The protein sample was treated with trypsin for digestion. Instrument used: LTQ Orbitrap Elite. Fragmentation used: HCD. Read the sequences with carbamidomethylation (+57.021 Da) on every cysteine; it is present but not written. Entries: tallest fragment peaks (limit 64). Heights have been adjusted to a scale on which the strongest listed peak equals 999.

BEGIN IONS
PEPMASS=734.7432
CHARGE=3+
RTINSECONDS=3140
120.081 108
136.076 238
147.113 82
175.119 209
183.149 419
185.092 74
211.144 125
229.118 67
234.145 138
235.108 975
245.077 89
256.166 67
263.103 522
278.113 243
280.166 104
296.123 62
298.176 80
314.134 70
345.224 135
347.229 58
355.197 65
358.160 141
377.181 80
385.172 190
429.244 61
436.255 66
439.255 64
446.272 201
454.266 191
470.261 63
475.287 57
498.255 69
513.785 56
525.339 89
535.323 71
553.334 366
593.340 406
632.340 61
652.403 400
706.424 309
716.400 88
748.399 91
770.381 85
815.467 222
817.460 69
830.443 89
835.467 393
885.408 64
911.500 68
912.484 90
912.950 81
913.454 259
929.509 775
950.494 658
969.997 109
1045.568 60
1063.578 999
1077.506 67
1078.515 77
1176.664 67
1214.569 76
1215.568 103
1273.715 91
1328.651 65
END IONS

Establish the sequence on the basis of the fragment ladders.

Precursor at m/z 734.7432 and 3+, hence neutral mass 2201.208 Da.

y ions: C-terminus first, starting mass water plus a proton (19.018):
y1 175.119: +156.101 = R
y3 345.224: +170.105 = perhaps A + V, or G + L/I (order unknown)
y4 446.272: +101.048 = T
y5 593.340: +147.068 = F
y6 706.424: +113.084 = L/I
y7 835.467: +129.043 = E
y8 950.494: +115.027 = D
y9 1063.578: +113.084 = L/I
y10 1176.664: +113.086 = L/I
y11 1273.715: +97.051 = P
Remainder from the last y ion to MH+: 928.50 = a stretch of undetermined residues

Take a proton (1.007) as the start and read the b series from the N-terminus:
b? 298.176: +297.169 = a stretch of undetermined residues
b? 454.266: +156.090 = perhaps R, or G + V (order unknown)
b? 553.334: +99.068 = V
b? 652.403: +99.069 = V
b? 815.467: +163.064 = Y
b? 929.509: +114.042 = N

These steps get as far as {297.169}{156.090}VVYNPLLDELFT{170.105}R, leaving the gaps open. Each L may be isoleucine.

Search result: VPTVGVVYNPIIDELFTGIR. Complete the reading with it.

297.169 Da is VPT, whose residues add up to 297.169.
156.090 Da is VG, whose residues add up to 156.090.
170.105 Da is GI, whose residues add up to 170.106.
The peptide's calculated mass is 2201.210 Da.

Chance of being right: 99%
Fragment ions:
m/z 120.081: imm F
m/z 136.076: imm Y
m/z 175.119: y1
m/z 183.149: int PI-CO
m/z 211.144: int PI
m/z 229.118: int ID
m/z 245.077: int DE
m/z 256.166: int VGV
m/z 278.113: int YN
m/z 280.166: b3-H2O
m/z 298.176: b3
m/z 345.224: y3
m/z 355.197: int PTVG
m/z 358.160: int IDE
m/z 377.181: int VYN
m/z 429.244: y4-NH3
m/z 436.255: b5-H2O
m/z 439.255: int PIID
m/z 446.272: y4
m/z 454.266: b5
m/z 525.339: a6
m/z 535.323: b6-H2O
m/z 553.334: b6
m/z 593.340: y5
m/z 652.403: b7
m/z 706.424: y6
m/z 815.467: b8
m/z 817.460: y7-H2O
m/z 835.467: y7
m/z 911.500: b9-H2O
m/z 912.484: b9-NH3
m/z 929.509: b9
m/z 950.494: y8
m/z 1045.568: y9-H2O
m/z 1063.578: y9
m/z 1176.664: y10
m/z 1273.715: y11